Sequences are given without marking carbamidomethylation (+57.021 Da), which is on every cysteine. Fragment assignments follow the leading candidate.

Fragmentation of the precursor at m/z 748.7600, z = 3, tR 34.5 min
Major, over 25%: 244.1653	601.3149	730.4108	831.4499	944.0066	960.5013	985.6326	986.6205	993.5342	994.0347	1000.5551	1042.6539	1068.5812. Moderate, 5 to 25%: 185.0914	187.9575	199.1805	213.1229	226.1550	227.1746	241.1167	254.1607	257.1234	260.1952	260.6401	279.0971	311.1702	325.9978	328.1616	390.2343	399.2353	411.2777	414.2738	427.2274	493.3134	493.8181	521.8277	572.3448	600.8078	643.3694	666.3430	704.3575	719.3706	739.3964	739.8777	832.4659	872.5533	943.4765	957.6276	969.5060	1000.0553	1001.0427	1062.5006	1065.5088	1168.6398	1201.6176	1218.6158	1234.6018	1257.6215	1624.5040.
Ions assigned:
- y2, 244.17
- y4, 414.27
- y6, 572.34
- y7, 643.37
- y8, 730.41
- y9, 831.45
- y10, 960.50
- b8, 872.55
- b9, 985.63
- b9^2, 493.31
- b10, 1042.65
- b10^2, 521.83
- b20^2, 1001.04
- y2-H2O, 226.16
- y10-NH3, 943.48
- b9^2+i, 493.82
Putative peptide: KKPRPPPALGLEETSASAGLPK
Probability: 0.90
Precursor mass error: -2.5 ppm
From protein: Protein SETSIP (SETSIP, P0DME0)
Position in protein: 14-35
Neutral mass: 2243.258 Da
Residues the ladder does not order: K1-A8, L11-E12, S17-A18, G19-L20, P21-K22

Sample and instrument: Sample species: Homo sapiens. Cleavage enzyme: trypsin. Ion dissociation was performed by HCD.